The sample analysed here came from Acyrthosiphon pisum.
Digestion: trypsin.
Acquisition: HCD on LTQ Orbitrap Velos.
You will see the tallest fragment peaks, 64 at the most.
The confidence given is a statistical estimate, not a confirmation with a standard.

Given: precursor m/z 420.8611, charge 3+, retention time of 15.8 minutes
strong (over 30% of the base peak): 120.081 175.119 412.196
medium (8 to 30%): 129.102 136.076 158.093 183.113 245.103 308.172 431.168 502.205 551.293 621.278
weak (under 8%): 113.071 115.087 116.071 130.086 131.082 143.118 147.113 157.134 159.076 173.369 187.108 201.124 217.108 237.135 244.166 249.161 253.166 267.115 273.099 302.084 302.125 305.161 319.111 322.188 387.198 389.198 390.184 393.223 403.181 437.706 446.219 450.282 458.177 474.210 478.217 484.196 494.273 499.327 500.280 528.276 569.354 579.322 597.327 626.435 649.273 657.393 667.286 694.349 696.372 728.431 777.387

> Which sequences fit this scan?
* GTFNM[+15.9949]DEFKR (0.98)

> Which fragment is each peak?
imm(F) 120.081, a2 131.082, y1-NH3 158.093, b2 159.076, y1 175.119, y6-H2O++ 412.196, y7-CH4SO++ 446.219, y3 450.282, y7++ 478.217, y4 579.322, y5 694.349, y6-CH4SO 777.387

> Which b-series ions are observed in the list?
b2.

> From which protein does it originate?
Elongation factor 1-gamma (ACYPI005647, C4WVW3), residues 276 to 285.